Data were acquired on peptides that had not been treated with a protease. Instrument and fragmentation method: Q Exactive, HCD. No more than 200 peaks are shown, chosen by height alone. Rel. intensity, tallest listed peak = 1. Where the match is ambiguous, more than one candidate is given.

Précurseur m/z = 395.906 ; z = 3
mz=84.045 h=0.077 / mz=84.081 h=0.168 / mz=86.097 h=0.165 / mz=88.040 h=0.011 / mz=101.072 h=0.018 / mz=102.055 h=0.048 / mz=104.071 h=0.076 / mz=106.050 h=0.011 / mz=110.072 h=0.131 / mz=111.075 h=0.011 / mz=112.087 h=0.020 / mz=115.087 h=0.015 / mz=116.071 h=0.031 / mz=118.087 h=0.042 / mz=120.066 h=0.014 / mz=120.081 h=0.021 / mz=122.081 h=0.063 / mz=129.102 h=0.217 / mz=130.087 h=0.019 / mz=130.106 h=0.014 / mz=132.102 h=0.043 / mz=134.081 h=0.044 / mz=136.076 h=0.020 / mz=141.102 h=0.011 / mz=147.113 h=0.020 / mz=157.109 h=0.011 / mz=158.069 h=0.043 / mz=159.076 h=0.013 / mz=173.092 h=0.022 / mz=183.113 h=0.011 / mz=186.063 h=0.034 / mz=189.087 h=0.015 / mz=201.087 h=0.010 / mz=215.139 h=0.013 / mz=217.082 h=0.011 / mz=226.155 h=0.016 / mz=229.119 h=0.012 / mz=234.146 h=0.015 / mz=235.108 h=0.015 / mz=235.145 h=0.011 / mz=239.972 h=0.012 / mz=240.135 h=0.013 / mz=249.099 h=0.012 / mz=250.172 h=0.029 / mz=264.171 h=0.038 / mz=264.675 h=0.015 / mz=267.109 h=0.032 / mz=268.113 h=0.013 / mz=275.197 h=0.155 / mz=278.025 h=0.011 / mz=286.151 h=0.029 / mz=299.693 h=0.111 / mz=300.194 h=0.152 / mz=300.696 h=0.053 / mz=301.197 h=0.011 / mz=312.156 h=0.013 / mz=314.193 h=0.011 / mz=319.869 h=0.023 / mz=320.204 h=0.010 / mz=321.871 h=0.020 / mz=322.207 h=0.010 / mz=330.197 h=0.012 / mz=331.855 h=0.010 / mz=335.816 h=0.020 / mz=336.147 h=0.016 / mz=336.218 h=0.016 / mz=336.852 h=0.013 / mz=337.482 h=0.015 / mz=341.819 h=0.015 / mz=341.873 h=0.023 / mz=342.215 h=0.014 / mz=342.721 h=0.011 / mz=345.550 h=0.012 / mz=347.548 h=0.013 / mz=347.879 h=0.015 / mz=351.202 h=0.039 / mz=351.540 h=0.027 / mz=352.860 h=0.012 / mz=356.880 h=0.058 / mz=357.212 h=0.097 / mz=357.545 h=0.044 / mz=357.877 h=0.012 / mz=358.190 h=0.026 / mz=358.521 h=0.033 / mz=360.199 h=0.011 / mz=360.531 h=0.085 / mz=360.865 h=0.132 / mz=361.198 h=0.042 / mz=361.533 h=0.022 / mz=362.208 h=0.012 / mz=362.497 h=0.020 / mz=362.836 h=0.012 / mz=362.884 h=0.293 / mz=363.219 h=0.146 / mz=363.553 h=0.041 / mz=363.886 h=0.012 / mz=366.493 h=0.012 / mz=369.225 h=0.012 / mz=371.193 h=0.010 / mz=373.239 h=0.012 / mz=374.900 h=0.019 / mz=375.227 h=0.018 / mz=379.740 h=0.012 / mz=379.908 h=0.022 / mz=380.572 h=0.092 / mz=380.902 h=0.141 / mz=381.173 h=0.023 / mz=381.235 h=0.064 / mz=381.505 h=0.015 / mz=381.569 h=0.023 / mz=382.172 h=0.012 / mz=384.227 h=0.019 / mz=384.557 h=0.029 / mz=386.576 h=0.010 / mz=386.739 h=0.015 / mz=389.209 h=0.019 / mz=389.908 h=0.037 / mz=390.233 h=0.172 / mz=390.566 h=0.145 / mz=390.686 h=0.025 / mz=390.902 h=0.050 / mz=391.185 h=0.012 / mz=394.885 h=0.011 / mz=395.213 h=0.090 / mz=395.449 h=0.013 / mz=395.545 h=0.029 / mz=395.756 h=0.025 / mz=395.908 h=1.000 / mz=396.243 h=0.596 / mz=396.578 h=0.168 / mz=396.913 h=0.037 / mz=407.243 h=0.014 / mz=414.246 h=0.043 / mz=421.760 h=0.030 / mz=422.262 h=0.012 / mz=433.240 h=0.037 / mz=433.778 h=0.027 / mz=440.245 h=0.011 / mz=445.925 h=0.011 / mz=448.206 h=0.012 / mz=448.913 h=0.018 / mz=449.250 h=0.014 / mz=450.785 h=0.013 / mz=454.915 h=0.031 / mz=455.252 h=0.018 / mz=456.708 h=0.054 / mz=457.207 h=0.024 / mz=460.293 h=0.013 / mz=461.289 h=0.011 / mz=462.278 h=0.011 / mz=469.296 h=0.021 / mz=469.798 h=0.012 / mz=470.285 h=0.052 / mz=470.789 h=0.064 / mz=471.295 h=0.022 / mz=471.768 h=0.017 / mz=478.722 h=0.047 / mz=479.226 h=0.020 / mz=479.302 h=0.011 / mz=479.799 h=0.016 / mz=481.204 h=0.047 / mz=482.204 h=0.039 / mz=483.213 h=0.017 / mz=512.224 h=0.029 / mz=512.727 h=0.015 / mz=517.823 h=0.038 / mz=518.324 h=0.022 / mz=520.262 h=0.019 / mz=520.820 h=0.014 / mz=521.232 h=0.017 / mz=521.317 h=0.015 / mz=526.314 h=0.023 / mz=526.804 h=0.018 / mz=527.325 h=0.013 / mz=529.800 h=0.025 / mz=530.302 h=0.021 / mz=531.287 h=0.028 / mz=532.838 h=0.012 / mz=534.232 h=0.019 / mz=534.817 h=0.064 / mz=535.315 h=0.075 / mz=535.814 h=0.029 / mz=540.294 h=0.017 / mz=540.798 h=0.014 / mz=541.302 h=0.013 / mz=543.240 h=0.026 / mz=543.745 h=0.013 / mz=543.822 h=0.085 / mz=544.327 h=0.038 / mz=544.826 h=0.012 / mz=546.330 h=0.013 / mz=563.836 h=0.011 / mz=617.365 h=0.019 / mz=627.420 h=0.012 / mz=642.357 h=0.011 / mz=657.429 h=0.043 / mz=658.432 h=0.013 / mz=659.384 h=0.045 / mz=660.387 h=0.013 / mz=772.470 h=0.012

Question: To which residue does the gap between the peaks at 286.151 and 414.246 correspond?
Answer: Difference 128.095, in line with lysine (K) (residue mass 128.095).

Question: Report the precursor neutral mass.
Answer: 1184.696 Da, the result of (m/z minus 1.00728) times 3.

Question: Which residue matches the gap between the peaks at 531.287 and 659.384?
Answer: gap=128.097; residue=lysine (K); residue mass=128.095

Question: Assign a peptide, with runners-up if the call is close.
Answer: REKLKREQV
Confidence: near certain
Alternatives: nothing close

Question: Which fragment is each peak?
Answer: 84.045 Imm-E-18; 84.081 Imm-K-17; 86.097 Imm-L/I; 101.072 Imm-Q; 102.055 Imm-E; 112.087 Imm-R-17; 118.087 y1; 229.119 y2-17; 264.171 b4(2+); 264.675 b4(2+)+i; 286.151 b2; 330.197 y5(2+); 386.739 y6(2+); 389.908 p-18(3+); 390.233 p-17(3+); 390.566 p-17(3+)+i; 390.902 p-17(3+)+2i; 395.908 p(3+); 396.243 p(3+)+i; 396.578 p(3+)+2i; 396.913 p(3+)+3i; 414.246 b3; 450.785 y7(2+); 462.278 b7-17(2+); 470.789 b7(2+); 471.295 b7(2+)+i; 527.325 b4; 531.287 y4; 534.817 b8(2+); 535.315 b8(2+)+i; 535.814 b8(2+)+2i; 642.357 y5-17; 659.384 y5; 660.387 y5+i; 772.470 y6